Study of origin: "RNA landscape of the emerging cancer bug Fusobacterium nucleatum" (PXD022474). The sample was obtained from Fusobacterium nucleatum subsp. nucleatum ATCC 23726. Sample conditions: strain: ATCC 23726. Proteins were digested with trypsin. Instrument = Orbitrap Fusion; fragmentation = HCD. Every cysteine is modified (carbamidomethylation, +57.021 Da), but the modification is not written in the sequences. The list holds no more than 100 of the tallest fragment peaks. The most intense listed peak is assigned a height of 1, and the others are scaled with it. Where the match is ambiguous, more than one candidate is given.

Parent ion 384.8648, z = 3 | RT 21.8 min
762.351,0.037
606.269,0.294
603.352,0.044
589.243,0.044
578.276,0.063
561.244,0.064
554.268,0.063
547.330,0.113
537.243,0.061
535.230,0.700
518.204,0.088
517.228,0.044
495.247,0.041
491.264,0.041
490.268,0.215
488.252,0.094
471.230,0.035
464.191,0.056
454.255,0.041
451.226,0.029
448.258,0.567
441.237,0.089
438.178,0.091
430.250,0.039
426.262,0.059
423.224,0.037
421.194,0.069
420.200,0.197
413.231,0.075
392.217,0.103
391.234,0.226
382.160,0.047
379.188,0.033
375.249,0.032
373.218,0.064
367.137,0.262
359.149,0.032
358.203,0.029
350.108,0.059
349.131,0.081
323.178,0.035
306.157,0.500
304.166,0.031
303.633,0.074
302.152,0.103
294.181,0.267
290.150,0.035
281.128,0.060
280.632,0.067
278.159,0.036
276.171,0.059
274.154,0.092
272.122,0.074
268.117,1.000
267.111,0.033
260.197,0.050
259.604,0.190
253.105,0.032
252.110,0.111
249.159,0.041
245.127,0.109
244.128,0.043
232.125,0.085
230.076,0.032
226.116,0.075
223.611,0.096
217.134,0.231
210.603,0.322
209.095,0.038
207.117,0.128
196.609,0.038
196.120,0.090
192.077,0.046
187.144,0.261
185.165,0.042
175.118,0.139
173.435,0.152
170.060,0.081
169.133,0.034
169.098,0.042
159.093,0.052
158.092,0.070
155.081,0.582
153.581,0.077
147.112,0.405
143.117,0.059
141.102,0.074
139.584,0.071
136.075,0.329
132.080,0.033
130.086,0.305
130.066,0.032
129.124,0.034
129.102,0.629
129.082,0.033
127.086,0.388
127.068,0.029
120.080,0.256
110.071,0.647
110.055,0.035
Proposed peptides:
- [Delta:H(2)C(2)]-AAHNDAVGPFK [90%]
Calculated mass: 1151.5724 Da
Intensity explained: 68%
Bonds covered: 9 of 10
Source protein: Glutamate dehydrogenase (gluD, D5RE87)
Observed mass: 1151.573 Da
Peak identities:
  268.117 b5 2+
  535.230 b5
  110.071 Imm-H
  129.102 y1-H2O
  155.081 internal GP
  448.258 y4
  306.157 b3
  147.112 y1
  127.086 internal GP-CO
  210.603 b4 2+
  130.086 y1-NH3
  606.269 b6
  294.181 y2
  367.137 internal HND
  120.080 Imm-F
  217.134 internal PF-CO
  391.234 y3
  420.200 b4
  259.604 b5-NH3 2+
  547.330 y5
  252.110 internal HN
  245.127 internal PF
  302.152 internal GPF
  196.120 y3 2+
  518.204 b5-NH3
  153.581 b3 2+
  141.102 a2
  303.633 b6 2+
  421.194 b9-H2O 2+
  276.171 y2-H2O
  589.243 b6-NH3
  169.098 b2
  762.351 b8
  278.159 a3
  379.188 precursor-NH3 3+
  230.076 internal ND